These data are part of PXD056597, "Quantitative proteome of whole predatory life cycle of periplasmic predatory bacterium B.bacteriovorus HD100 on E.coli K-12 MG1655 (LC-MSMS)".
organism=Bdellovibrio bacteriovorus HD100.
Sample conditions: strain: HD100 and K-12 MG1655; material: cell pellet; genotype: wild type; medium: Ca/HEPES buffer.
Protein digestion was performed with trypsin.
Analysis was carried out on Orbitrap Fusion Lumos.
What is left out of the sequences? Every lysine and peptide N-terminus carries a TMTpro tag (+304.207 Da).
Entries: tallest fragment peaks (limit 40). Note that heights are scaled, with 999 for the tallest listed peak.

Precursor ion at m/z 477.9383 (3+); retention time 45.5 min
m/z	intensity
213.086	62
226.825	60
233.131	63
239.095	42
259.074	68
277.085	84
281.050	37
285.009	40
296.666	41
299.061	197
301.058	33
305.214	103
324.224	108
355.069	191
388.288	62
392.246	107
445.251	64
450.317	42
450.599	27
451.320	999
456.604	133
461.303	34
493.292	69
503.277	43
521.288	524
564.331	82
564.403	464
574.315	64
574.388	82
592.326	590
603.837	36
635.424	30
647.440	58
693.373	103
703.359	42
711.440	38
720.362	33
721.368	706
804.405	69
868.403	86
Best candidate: SEAEM(+15.99)LK, probability 99%
Modifications: oxidation on M5; Formula: C49[13C]14H108N10[15N]4O20S; Intensity explained: 78%; From protein: DNA-directed RNA polymerase subunit alpha (rpoA, Q6MJ36); Position in protein: 289-295; Species: Bdellovibrio bacteriovorus
Matched peaks: int EM(+15.99)-H2O = 259.07; int EM(+15.99) = 277.09; intact tag = 305.21; b1 = 392.25; y1 = 451.32; prec-CH4SO(3+) = 456.60; a2 = 493.29; b2-H2O = 503.28; b2 = 521.29; a3 = 564.33; y2 = 564.40; b3-H2O = 574.32; b3 = 592.33; y3-CH4SO = 647.44; a4 = 693.37; b4-H2O = 703.36; y3 = 711.44; b4 = 721.37; b5-CH4SO = 804.41; b5 = 868.40